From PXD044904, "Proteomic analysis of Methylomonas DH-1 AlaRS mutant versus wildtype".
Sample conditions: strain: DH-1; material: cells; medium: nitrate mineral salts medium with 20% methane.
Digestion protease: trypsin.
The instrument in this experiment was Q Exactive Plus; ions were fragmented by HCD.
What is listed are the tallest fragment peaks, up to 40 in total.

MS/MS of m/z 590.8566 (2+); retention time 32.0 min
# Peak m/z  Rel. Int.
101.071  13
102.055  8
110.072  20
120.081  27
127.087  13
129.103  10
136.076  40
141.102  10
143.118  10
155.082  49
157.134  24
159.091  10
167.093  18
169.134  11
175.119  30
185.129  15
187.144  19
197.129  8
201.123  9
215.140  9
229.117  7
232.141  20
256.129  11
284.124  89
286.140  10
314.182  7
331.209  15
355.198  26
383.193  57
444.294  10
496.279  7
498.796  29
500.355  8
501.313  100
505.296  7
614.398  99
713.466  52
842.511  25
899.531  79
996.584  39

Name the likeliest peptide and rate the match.
IAPGEVIGIVGR
Confidence: 99%

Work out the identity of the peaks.
102.055  immonium E
127.087  internal PG-CO
155.082  internal PG
157.134  a2
175.119  y1
185.129  b2
201.123  internal EV-CO
229.117  internal EV
232.141  y2
284.124  internal PGE
286.140  internal GEV
314.182  y3-NH3
331.209  y3
383.193  internal PGEV
444.294  y4
496.279  internal PGEVI
498.796  y10++
501.313  y5
614.398  y6
713.466  y7
842.511  y8
899.531  y9
996.584  y10

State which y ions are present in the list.
y1, y2, y3, y4, y5, y6, y7, y8, y9 and y10.

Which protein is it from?
Peptidase C39 (A1355_21615, A0A177P0L5, Methylomonas koyamae), residues 524 to 535 (not unique: other genes encoding it, 1).